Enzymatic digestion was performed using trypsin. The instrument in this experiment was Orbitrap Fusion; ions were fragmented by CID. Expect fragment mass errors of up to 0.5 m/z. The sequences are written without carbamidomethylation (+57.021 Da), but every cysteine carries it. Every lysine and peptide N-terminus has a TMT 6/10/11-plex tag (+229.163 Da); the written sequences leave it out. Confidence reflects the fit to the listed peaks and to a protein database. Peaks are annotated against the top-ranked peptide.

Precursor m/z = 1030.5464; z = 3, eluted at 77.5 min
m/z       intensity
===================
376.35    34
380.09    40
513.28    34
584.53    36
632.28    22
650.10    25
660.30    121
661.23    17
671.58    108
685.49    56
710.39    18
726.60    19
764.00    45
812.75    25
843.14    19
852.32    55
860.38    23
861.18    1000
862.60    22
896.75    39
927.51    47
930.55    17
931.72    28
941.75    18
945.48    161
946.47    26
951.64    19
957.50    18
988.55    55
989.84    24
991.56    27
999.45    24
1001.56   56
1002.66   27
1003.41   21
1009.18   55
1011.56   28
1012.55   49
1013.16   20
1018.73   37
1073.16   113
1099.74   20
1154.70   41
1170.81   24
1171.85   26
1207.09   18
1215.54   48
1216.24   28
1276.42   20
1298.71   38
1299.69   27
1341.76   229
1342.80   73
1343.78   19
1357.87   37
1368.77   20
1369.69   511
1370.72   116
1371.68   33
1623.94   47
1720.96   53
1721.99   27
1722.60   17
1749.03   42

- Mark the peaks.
  513.28 → y2
584.53 → y3
988.55 → y7
1341.76 → y10
671.58 → y10^2
764.00 → y12^2
1623.94 → y13
1720.96 → y14
861.18 → y14^2
1073.16 → y18^2
660.30 → b4
945.48 → b7
1298.71 → b10
1369.69 → b11
1749.03 → b15
1357.87 → b24^2
927.51 → b7-18
661.23 → b4 isotope
946.47 → b7 isotope
1299.69 → b10 isotope
1342.80 → y10 isotope
1370.72 → b11 isotope
1721.99 → y14 isotope

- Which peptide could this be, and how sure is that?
  SSQQPSTPQQAPPGQPQQGTFVAHK
Estimated confidence: 99%
Lower-ranked matches: none